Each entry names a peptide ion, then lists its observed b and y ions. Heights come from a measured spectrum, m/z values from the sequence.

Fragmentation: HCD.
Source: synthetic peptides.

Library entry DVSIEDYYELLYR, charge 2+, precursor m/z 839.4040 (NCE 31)
mz=175.12 int=156 <y1>;
mz=215.10 int=430 <b2>;
mz=302.13 int=360 <b3>;
mz=338.18 int=203 <y2>;
mz=415.22 int=26 <b4>;
mz=451.27 int=128 <y3>;
mz=544.26 int=13 <b5>;
mz=564.35 int=213 <y4>;
mz=693.39 int=199 <y5>;
mz=856.46 int=367 <y6>;
mz=1019.52 int=432 <y7>;
mz=1134.55 int=539 <y8>;
mz=1263.59 int=999 <y9>;
mz=1376.67 int=124 <y10>;
mz=1463.71 int=273 <y11>

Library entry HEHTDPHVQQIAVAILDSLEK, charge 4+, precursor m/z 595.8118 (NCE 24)
mz=147.11 int=69 <y1>;
mz=352.69 int=76 <y6^2+>;
mz=403.85 int=154 <b10^3+>;
mz=409.24 int=69 <y7^2+>;
mz=441.55 int=61 <b11^3+>;
mz=465.23 int=150 <b12^3+>;
mz=476.27 int=137 <y4>;
mz=541.24 int=64 <b9^2+>;
mz=591.30 int=420 <y5>;
mz=605.27 int=604 <b10^2+>;
mz=661.82 int=511 <b11^2+>;
mz=697.33 int=999 <b12^2+>;
mz=704.38 int=780 <y6>;
mz=705.38 int=239 <y19^3+>;
mz=746.87 int=734 <b13^2+>;
mz=782.39 int=572 <b14^2+>;
mz=817.47 int=321 <y7>;
mz=838.93 int=76 <b15^2+>;
mz=888.50 int=341 <y8>;
mz=987.57 int=159 <y9>

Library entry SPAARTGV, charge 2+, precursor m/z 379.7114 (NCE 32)
mz=118.09 int=59 <y1>;
mz=185.09 int=120 <b2>;
mz=336.20 int=344 <y7^2+>;
mz=432.26 int=36 <y4>;
mz=503.29 int=342 <y5>;
mz=574.33 int=999 <y6>;
mz=671.38 int=103 <y7>

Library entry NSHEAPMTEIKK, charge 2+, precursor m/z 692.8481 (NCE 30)
mz=147.11 int=167 <y1>;
mz=202.08 int=18 <b2>;
mz=275.21 int=243 <y2>;
mz=339.14 int=234 <b3>;
mz=388.29 int=142 <y3>;
mz=468.18 int=362 <b4>;
mz=517.33 int=24 <y4>;
mz=539.22 int=428 <b5>;
mz=592.31 int=999 <y10^2+>;
mz=618.38 int=51 <y5>;
mz=635.83 int=180 <y11^2+>;
mz=749.42 int=16 <y6>;
mz=767.31 int=21 <b7>;
mz=846.48 int=558 <y7>;
mz=868.36 int=20 <b8>;
mz=917.51 int=601 <y8>;
mz=997.40 int=205 <b9>;
mz=1046.56 int=490 <y9>;
mz=1110.49 int=190 <b10>;
mz=1183.61 int=64 <y10>;
mz=1238.58 int=21 <b11>

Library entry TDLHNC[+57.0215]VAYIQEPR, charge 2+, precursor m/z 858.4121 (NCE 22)
mz=272.17 int=182 <y2>;
mz=401.21 int=69 <y3>;
mz=467.22 int=75 <b4>;
mz=529.27 int=53 <y4>;
mz=581.27 int=57 <b5>;
mz=642.36 int=70 <y5>;
mz=693.83 int=295 <y11^2+>;
mz=750.37 int=999 <y12^2+>;
mz=805.42 int=178 <y6>;
mz=840.37 int=325 <b7>;
mz=876.46 int=176 <y7>;
mz=911.40 int=139 <b8>;
mz=1074.47 int=72 <b9>;
mz=1135.56 int=72 <y9>;
mz=1249.60 int=210 <y10>;
mz=1315.61 int=49 <b11>